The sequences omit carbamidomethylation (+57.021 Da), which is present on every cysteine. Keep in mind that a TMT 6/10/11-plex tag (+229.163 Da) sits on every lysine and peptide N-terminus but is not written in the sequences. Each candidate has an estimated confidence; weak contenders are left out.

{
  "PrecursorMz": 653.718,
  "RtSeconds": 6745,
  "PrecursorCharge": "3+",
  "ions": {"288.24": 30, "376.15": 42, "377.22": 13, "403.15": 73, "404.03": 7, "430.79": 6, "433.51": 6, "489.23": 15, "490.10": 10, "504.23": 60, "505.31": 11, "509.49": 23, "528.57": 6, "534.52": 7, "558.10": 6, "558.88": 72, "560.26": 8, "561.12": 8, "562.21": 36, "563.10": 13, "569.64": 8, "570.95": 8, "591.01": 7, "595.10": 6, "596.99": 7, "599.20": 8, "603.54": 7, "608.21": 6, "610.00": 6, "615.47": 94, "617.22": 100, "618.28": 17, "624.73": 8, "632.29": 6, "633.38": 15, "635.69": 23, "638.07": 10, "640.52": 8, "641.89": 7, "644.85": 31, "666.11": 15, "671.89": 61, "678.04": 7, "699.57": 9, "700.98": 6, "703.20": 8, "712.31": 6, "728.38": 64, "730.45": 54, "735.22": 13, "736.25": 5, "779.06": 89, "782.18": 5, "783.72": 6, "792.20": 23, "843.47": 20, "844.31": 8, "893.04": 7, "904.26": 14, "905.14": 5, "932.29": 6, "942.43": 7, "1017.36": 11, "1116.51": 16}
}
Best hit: VLEMSDIVLLITDIR, very high
Modifications: only the fixed ones
Matched intensity: 67%
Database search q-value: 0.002
From protein: Guanine nucleotide-binding protein-like 1 (GNL1, P36915)
Residues: 184-198
Protein's organism: Homo sapiens
Neutral mass: 1958.132 Da
Order not fixed by the main ion series: V1-D6
Annotated peaks:
288.24 → y2
403.15 → y3
404.03 → y3 13C
504.23 → y4
505.31 → y4 13C
509.49 → b7 2+
528.57 → y9 2+
558.88 → b8 2+
599.20 → y5-H2O
615.47 → b9 2+
617.22 → y5
618.28 → y5 13C
671.89 → b10 2+
712.31 → y6-H2O
728.38 → b11 2+
730.45 → y6
779.06 → b12 2+
843.47 → y7
844.31 → y7 13C
893.04 → b14 2+
904.26 → b6
905.14 → b6 13C
942.43 → y8
1017.36 → b7
1116.51 → b8

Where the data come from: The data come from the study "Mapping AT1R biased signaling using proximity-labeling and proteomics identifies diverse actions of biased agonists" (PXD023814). The biological source of the sample is Homo sapiens. Doxycycline-induced AT1R-APEX cells, biotin-phenol/H2O2 labeling, TCA precipitation, streptavidin enrichment, LysC/trypsin on-bead digestion, SL-TMT labeling and pooling, Sep-Pak C18; Orbitrap Fusion / Fusion Lumos LC-MS/MS. Experimental condition: material: cells (streptavidin-enriched proximity-labeled proteins); genotype: doxycycline-inducible AT1R-APEX overexpression; extract: biotin-streptavidin enrichment; method: TMT multiplexed labeling, Orbitrap. Proteins were digested with trypsin. Method used for fragmentation: CID. The fragment scans are low resolution (about ±0.5 m/z).